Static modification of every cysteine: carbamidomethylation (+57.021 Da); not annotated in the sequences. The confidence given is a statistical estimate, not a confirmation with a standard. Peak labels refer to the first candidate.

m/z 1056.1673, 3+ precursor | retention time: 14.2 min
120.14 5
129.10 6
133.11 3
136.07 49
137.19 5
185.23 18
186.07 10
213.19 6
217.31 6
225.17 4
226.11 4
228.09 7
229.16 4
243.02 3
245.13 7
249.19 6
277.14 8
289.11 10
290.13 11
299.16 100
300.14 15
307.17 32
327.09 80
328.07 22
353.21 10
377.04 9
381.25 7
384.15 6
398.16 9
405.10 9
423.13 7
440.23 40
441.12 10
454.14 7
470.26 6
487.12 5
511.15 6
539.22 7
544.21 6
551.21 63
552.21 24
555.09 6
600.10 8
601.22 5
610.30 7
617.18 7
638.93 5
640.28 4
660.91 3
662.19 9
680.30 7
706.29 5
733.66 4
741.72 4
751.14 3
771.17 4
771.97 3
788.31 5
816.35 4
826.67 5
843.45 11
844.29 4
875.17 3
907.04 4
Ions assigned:
307.17	y2 +CK
454.14	y3 +F
551.21	y4 +P
680.30	y5 +E
843.45	y6 +Y
907.04	y15²⁺
327.09	b2 +YY
440.23	b3 +L
539.22	b4 +V
129.10	y1-H2O
289.11	y2-H2O
290.13	y2-NH3
299.16	a2
120.14	F immonium
136.07	Y immonium
441.12	b3 M+1
552.21	y4 M+1
844.29	y6 M+1
Likeliest peptide: YYLVQGLVEECQAALQNKDTYEPFCK (90%)
Elemental formula: C141H212N34O45S2
Monoisotopic mass: 3165.4787 Da
Precursor error: +0.4 ppm
Matched intensity: 61%
Bonds covered: 9 of 25
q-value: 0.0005
Measured neutral mass: 3165.480 Da
Order taken from the database: Q5-C11, Q12-T20, C25-K26

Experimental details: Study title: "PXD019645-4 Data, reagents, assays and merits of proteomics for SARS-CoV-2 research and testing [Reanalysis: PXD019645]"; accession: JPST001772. The protein sample was treated with trypsin for digestion. The instrument was Orbitrap Fusion Lumos. MS2 resolution: low (0.5 m/z tolerance).